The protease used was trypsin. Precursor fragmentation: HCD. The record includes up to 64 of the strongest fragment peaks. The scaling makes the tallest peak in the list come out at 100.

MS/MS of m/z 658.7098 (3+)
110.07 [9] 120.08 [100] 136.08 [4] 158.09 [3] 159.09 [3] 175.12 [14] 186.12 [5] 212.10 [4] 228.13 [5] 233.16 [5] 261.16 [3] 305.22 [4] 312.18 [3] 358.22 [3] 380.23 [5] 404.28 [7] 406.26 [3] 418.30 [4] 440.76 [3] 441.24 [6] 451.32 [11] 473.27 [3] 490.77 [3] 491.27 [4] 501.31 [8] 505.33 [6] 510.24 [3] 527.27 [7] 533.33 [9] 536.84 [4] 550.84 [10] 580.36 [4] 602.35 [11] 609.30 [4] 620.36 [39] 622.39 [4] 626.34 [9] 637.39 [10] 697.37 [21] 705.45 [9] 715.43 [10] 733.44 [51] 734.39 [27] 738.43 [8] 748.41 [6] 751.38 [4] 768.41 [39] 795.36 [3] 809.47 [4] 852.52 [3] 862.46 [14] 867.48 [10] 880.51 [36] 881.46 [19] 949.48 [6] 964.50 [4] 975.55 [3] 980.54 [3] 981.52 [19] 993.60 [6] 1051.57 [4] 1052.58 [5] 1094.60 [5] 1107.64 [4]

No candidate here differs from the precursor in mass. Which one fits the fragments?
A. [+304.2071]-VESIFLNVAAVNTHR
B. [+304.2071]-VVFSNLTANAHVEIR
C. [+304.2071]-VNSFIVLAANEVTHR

Answer: A ([+304.2071]-VESIFLNVAAVNTHR).

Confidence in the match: secure
Peak identities: 110.07 imm H; 120.08 imm F; 158.09 y1-NH3; 175.12 y1; 228.13 int(LN); 233.16 int(IF-CO); 261.16 int(IF); 305.22 tag ion; 312.18 y2; 404.28 b1; 505.33 a2; 510.24 y4-NH3; 527.27 y4; 533.33 b2; 602.35 b3-H2O; 609.30 y5-NH3; 620.36 b3; 626.34 y5; 697.37 y6; 705.45 a4; 715.43 b4-H2O; 733.44 b4; 751.38 y7-NH3; 768.41 y7; 852.52 a5; 867.48 y8; 880.51 b5; 964.50 y9-NH3; 981.52 y9; 993.60 b6; 1094.60 y10; 1107.64 b7